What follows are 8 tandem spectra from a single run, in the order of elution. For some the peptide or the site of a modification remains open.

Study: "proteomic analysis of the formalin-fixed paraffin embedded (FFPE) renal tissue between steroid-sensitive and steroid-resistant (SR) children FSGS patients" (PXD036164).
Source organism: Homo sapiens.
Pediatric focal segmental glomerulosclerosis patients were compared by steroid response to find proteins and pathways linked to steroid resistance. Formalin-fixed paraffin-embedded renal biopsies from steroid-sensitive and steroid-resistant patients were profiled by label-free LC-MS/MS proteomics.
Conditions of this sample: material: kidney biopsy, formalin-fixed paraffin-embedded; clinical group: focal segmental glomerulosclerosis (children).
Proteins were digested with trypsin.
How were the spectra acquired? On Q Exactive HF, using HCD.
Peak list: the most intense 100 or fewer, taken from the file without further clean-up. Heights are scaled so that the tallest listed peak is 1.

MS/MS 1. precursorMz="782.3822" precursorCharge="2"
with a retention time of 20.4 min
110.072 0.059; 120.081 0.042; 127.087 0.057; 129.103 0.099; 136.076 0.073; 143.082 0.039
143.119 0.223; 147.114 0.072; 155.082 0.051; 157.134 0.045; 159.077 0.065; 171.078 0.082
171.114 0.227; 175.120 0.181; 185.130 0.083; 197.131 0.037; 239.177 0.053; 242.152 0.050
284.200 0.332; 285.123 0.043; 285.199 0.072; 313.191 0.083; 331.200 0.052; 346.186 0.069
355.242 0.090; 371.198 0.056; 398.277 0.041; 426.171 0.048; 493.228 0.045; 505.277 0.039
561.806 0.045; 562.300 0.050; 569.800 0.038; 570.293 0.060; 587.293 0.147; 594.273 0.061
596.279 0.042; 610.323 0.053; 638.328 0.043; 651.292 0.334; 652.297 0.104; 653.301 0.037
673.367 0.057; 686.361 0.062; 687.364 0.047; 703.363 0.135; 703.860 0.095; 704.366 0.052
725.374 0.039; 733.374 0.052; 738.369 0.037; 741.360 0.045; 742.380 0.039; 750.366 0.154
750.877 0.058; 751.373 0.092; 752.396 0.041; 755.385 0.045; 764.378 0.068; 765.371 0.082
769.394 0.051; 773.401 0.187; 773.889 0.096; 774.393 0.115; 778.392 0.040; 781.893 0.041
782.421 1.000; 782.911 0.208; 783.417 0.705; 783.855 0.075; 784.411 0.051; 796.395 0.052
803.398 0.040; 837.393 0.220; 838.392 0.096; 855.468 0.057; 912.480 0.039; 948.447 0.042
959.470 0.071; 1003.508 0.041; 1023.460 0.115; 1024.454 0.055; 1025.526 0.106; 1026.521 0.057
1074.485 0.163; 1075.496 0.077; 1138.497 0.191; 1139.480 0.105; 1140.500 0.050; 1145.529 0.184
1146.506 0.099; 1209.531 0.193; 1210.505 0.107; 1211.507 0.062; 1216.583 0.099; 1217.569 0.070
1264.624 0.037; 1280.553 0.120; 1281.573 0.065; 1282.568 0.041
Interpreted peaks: 175.120 = y1; 346.186 = y3; 493.228 = y4; 594.273 = y5; 651.292 = y6; 750.366 = y7; 837.393 = y8; 1023.460 = y9; 1138.497 = y10; 1209.531 = y11; 1280.553 = y12; 171.114 = b2; 284.200 = b3; 355.242 = b4; 587.293 = y6-CH4SO; 686.361 = y7-CH4SO; 773.401 = y8-CH4SO; 1074.485 = y10-CH4SO; 1145.529 = y11-CH4SO; 796.395 = b8-H2O; 143.119 = a2; 371.198 = internal-LAAD; 652.297 = y6 iso1; 653.301 = y6 iso2; 687.364 = y7-CH4SO iso1; 751.373 = y7 iso1; 838.392 = y8 iso1; 1075.496 = y10-CH4SO iso1
Suggested sequence: GILAADE(+57.02)SVGTM(+15.99)GNR
Match confidence: 75%
Other possibilities: other 25%
Precursor neutral mass: 1562.750 Da

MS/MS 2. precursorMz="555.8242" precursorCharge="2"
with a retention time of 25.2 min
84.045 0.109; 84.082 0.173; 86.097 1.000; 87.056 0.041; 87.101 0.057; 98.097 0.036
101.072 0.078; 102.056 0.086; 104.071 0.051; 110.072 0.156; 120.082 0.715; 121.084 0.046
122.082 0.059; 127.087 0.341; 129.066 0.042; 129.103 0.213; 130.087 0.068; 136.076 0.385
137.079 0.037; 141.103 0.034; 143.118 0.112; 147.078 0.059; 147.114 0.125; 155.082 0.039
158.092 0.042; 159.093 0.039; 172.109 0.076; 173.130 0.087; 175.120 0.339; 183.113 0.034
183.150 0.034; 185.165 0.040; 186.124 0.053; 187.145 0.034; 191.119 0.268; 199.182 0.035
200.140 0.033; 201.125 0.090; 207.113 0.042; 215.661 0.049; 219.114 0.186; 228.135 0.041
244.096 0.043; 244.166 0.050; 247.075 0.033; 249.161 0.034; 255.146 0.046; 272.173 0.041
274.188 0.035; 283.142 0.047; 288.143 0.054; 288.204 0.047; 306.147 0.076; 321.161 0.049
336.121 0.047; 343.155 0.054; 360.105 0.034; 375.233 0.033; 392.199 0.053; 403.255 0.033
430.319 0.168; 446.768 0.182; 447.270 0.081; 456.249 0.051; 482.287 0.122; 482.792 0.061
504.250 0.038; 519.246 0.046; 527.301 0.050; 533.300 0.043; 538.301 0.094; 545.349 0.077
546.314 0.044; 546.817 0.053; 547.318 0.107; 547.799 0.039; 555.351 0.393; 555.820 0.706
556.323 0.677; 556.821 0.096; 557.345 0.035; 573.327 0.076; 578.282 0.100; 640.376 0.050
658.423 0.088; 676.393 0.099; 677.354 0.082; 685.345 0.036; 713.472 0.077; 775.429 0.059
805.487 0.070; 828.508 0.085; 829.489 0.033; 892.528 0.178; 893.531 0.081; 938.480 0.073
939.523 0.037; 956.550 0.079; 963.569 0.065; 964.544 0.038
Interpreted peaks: 175.120 = y1; 274.188 = y2; 430.319 = y3; 545.349 = y4; 658.423 = y5; 805.487 = y6; 403.255 = y6++; 892.528 = y7; 446.768 = y7++; 963.569 = y8; 482.287 = y8++; 219.114 = b2; 306.147 = b3; 158.092 = y1-NH3; 191.119 = a2; 546.817 = p-H2O++; 547.318 = p-NH3++; 555.820 = p++; 86.097 = imm. L/I; 120.082 = imm. F; 87.101 = imm. L/I iso1; 121.084 = imm. F iso1; 447.270 = y7++ iso1; 482.792 = y8++ iso1; 556.323 = p++ iso1; 556.821 = p++ iso2; 893.531 = y7 iso1
Suggested sequence: FASFIDK(+28.03)VR
Match confidence: 90%
Other possibilities: -
Explained intensity: 51%; Cleavages seen: 8 of 8; Precursor neutral mass: 1109.634 Da

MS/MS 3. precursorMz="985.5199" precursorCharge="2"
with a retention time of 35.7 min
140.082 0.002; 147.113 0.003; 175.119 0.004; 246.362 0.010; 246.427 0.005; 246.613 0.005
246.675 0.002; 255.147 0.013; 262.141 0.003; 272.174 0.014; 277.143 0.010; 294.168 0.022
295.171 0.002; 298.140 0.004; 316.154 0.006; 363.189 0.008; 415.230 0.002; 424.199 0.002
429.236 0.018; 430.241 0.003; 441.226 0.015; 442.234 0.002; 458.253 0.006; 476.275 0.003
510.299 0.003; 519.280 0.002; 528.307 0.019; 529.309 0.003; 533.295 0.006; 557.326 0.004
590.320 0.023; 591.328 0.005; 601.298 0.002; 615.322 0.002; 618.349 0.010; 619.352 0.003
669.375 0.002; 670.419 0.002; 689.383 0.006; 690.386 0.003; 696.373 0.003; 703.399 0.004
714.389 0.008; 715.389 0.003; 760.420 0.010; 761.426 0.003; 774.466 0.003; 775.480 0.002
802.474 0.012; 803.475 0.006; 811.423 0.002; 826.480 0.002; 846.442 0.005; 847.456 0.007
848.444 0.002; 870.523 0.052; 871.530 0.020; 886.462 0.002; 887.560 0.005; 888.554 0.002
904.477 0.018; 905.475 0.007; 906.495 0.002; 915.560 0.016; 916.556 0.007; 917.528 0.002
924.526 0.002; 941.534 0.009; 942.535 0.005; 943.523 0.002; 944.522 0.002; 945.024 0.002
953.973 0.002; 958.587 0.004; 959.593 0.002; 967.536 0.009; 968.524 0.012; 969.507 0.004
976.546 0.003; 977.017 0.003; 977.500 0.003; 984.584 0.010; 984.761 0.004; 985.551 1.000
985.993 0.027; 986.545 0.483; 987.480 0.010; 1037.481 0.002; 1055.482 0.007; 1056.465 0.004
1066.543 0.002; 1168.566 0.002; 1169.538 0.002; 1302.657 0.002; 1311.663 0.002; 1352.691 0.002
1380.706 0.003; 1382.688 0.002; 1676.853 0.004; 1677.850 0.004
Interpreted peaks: 147.113 = y1; 262.141 = y2; 363.189 = y3; 476.275 = y4; 533.295 = y5; 590.320 = y6; 703.399 = y7; 760.420 = y8; 847.456 = y9; 904.477 = y10; 1055.482 = y11; 1168.566 = y12; 1352.691 = y14; 1676.853 = y17; 294.168 = b2; 519.280 = b4; 618.349 = b5; 689.383 = b6; 802.474 = b7; 915.560 = b8; 1066.543 = b9; 1380.706 = b13; 458.253 = y4-H2O; 415.230 = y9-H2O++; 886.462 = y10-H2O; 1037.481 = y11-H2O; 277.143 = b2-NH3; 846.442 = b17-NH3++; 887.560 = a8; 977.017 = p-NH3++; 295.171 = b2 iso1; 591.328 = y6 iso1; 619.352 = b5 iso1; 690.386 = b6 iso1; 761.426 = y8 iso1; 803.475 = b7 iso1; 905.475 = y10 iso1; 916.556 = b8 iso1; 1677.850 = y17 iso1
Suggested sequence: HRPQVAIIC(+47.98)GSGLGGLTDK
Match confidence: 90%
Other possibilities: -
Explained intensity: 12%; Cleavages seen: 16 of 18; Precursor neutral mass: 1969.025 Da

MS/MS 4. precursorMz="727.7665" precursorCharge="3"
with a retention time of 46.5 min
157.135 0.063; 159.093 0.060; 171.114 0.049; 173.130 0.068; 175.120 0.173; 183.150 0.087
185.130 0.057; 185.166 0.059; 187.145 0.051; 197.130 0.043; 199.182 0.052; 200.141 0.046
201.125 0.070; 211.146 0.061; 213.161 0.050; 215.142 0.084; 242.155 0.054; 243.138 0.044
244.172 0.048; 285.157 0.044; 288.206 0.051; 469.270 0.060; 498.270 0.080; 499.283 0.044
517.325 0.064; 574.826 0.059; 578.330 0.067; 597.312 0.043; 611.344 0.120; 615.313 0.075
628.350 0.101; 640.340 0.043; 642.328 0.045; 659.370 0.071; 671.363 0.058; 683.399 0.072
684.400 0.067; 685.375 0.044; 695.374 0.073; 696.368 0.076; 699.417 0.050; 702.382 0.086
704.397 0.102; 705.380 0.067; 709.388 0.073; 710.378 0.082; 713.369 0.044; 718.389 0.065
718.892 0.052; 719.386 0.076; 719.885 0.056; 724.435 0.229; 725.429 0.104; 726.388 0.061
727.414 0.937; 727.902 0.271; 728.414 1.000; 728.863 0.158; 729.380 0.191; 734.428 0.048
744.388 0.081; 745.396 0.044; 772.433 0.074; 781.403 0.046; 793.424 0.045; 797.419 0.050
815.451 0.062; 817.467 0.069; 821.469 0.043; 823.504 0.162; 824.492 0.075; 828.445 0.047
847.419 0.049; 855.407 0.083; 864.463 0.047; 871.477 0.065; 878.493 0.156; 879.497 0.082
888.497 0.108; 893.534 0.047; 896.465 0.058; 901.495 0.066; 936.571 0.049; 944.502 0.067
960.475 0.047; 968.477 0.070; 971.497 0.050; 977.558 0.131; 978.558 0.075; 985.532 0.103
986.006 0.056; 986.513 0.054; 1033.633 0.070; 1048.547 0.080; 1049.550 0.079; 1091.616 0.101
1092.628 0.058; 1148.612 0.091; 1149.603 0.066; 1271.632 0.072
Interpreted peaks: 498.270 = y4; 611.344 = y5; 724.435 = y6; 823.504 = y7; 936.571 = y8; 1033.633 = y9; 517.325 = y9++; 215.142 = b2; 734.428 = b6; 821.469 = b7; 878.493 = b8; 977.558 = b9; 1091.616 = b10; 1148.612 = b11; 574.826 = b11++; 893.534 = y17-H2O++; 197.130 = b2-H2O; 671.363 = b13-NH3++; 187.145 = a2; 879.497 = b8 iso1; 978.558 = b9 iso1; 1092.628 = b10 iso1
Suggested sequence: LTYK(+28.03)TVSGVNGPLVILDHVK
Match confidence: 80%
Other possibilities: other 20%
Precursor neutral mass: 2180.278 Da

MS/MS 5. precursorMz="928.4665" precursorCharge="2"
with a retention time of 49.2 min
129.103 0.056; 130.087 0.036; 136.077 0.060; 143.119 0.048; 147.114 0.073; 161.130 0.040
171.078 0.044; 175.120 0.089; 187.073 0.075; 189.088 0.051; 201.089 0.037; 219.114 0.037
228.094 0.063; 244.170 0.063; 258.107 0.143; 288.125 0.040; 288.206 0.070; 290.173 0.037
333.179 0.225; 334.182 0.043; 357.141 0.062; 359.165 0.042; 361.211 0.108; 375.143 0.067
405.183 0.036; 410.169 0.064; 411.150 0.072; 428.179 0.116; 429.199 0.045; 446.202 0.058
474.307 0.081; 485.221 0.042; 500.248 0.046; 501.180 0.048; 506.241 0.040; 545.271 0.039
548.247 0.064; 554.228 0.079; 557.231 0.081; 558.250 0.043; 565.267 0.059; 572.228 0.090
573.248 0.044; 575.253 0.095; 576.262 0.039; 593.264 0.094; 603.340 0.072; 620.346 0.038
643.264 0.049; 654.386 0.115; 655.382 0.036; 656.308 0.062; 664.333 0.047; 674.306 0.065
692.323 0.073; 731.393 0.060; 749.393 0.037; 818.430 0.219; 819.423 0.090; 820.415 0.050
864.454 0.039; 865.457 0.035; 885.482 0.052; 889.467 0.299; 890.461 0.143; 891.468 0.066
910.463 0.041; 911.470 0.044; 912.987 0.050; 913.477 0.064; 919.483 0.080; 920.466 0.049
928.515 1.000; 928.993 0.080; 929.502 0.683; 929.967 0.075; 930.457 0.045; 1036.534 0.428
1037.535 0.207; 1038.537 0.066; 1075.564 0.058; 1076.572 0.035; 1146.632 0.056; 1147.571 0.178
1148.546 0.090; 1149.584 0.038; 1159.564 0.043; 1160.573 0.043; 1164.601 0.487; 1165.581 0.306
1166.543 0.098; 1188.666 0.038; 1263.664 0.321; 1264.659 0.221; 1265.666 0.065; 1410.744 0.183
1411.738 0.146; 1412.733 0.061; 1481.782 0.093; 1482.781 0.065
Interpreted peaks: 147.114 = y1; 290.173 = y2; 361.211 = y3; 603.340 = y5; 731.393 = y6; 818.430 = y7; 889.467 = y8; 1036.534 = y9; 1164.601 = y10; 1263.664 = y11; 1410.744 = y12; 1481.782 = y13; 189.088 = b2; 593.264 = b6; 692.323 = b7; 129.103 = y1-H2O; 130.087 = y1-NH3; 1147.571 = y10-NH3; 171.078 = b2-H2O; 228.094 = b3-H2O; 357.141 = b4-H2O; 428.179 = b5-H2O; 575.253 = b6-H2O; 674.306 = b7-H2O; 565.267 = a6; 664.333 = a7; 187.073 = internal-GE; 201.089 = internal-EA; 219.114 = internal-AF; 576.262 = b6-H2O iso1; 1037.535 = y9 iso1; 1038.537 = y9 iso2; 1264.659 = y11 iso1; 1265.666 = y11 iso2; 1411.738 = y12 iso1; 1412.733 = y12 iso2; 1482.781 = y13 iso1
Suggested sequence: STGEAFVQFASQEIAE(+14.02)K
Match confidence: 85%
Other possibilities: other 15%
Explained intensity: 44%; Cleavages seen: 13 of 16; Precursor neutral mass: 1854.918 Da

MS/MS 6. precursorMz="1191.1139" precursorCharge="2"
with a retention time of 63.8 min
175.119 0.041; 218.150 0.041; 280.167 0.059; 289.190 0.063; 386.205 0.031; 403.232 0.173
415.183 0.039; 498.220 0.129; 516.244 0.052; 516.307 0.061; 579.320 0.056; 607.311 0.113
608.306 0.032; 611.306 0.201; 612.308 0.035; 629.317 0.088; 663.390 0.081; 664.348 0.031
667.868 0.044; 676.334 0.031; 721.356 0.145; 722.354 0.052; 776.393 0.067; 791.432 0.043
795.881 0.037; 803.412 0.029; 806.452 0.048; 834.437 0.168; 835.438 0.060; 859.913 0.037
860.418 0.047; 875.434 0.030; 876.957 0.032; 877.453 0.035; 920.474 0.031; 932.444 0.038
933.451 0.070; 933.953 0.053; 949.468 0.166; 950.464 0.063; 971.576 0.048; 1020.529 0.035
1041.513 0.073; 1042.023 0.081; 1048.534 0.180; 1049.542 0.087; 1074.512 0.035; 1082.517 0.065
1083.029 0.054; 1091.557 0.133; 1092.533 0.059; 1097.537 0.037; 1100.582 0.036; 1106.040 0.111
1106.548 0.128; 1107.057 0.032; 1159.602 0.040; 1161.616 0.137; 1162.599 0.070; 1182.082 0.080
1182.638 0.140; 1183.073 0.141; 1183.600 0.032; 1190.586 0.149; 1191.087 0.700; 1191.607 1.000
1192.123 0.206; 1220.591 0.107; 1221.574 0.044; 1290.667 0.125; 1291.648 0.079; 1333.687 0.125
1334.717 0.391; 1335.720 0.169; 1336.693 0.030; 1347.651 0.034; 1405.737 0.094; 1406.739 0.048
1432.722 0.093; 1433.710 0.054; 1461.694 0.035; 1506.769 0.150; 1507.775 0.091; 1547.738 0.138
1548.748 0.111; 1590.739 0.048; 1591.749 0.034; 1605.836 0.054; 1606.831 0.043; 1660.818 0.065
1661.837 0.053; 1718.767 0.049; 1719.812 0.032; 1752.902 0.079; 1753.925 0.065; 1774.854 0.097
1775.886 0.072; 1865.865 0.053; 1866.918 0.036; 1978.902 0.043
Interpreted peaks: 218.150 = y2; 289.190 = y3; 403.232 = y4; 516.307 = y5; 663.390 = y6; 791.432 = y7; 920.474 = y8; 1091.557 = y10; 1220.591 = y11; 1333.687 = y12; 1432.722 = y13; 949.468 = b8; 1048.534 = b9; 1161.616 = b10; 1290.667 = b11; 1590.739 = b14; 795.881 = b14++; 859.913 = b15++; 1865.865 = b16; 933.451 = b16++; 1082.517 = b19++; 386.205 = y4-NH3; 1074.512 = y10-NH3; 803.412 = b7-NH3; 932.444 = b8-NH3; 1182.082 = p-H2O++; 860.418 = b15++ iso1; 933.953 = b16++ iso1; 950.464 = b8 iso1; 1049.542 = b9 iso1; 1591.749 = b14 iso1
Suggested sequence: RLGEHNIEVLEGNEQFINAAK
Match confidence: 90%
Other possibilities: -
Explained intensity: 25%; Cleavages seen: 11 of 20; Precursor neutral mass: 2380.213 Da

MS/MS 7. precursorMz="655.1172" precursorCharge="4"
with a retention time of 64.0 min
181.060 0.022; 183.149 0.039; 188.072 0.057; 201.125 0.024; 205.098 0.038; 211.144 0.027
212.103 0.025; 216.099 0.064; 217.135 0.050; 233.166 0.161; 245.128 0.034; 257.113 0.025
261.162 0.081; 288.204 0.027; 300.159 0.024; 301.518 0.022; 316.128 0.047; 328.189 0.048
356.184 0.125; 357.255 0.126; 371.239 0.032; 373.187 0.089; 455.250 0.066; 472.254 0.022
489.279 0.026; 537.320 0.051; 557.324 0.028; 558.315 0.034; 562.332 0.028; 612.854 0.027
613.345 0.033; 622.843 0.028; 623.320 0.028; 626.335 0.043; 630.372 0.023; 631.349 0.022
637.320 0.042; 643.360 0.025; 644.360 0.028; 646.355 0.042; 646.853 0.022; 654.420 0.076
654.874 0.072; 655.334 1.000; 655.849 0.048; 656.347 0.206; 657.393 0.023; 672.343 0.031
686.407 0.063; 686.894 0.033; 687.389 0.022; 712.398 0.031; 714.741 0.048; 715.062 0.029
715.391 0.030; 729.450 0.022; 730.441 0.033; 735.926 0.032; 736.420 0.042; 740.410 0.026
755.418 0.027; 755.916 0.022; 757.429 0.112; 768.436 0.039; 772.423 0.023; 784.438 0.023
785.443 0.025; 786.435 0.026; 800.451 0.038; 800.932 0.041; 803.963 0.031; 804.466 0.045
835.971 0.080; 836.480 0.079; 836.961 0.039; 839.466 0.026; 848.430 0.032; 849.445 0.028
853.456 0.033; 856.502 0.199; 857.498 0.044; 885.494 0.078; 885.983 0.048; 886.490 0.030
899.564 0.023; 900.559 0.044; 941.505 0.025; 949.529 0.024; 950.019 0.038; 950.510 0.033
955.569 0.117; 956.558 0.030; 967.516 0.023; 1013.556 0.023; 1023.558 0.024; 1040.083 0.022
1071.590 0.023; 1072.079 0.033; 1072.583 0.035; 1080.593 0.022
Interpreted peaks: 357.255 = y3; 562.332 = y10++; 612.854 = y11++; 686.407 = y12++; 735.926 = y13++; 800.451 = y14++; 835.971 = y15++; 885.494 = y16++; 949.529 = y17++; 1071.590 = y19++; 714.741 = y19+++; 757.429 = y20+++; 786.435 = y21+++; 261.162 = b2; 848.430 = b7; 233.166 = a2; 373.187 = internal-QPF; 472.254 = internal-PFQV; 836.480 = y15++ iso1
Suggested sequence: FLSQPFQVAEVFTGHM(+15.99)GK(+28.03)LVPLK
Match confidence: 80%
Other possibilities: other 20%
Precursor neutral mass: 2616.440 Da

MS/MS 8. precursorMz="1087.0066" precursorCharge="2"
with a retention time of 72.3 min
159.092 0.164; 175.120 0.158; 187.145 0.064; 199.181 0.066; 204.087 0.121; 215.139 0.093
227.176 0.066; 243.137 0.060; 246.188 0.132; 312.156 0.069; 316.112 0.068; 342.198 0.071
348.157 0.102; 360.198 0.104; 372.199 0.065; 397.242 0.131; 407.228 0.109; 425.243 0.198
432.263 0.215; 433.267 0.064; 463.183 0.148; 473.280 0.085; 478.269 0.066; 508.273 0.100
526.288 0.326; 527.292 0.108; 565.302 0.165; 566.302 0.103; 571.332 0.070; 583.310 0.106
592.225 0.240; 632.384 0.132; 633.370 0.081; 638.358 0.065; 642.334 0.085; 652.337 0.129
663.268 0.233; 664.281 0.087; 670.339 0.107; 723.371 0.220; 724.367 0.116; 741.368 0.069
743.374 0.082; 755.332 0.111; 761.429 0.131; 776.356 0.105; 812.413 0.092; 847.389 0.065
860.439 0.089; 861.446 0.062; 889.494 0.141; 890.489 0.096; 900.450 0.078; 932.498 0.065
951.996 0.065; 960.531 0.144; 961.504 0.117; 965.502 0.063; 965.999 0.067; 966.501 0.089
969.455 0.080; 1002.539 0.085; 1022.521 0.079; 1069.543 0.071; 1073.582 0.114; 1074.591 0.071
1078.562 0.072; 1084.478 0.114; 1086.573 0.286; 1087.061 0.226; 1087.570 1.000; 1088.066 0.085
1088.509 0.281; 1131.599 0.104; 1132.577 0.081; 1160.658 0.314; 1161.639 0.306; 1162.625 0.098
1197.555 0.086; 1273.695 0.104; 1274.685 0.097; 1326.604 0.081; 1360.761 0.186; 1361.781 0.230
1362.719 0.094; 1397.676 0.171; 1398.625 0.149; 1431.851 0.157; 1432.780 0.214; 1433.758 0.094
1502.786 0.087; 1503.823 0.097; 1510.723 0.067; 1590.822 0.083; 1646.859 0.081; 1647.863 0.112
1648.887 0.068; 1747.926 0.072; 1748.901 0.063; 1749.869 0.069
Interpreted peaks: 755.332 = y6; 969.455 = y8; 1084.478 = y9; 1197.555 = y10; 1326.604 = y11; 1510.723 = y13; 348.157 = b3; 463.183 = b4; 592.225 = b5; 663.268 = b6; 776.356 = b7; 847.389 = b8
Suggested sequence: (+27.99)-TAFDEAIAELDTLNEDSYK
Match confidence: 40%
Other possibilities: other 60%
Precursor neutral mass: 2171.999 Da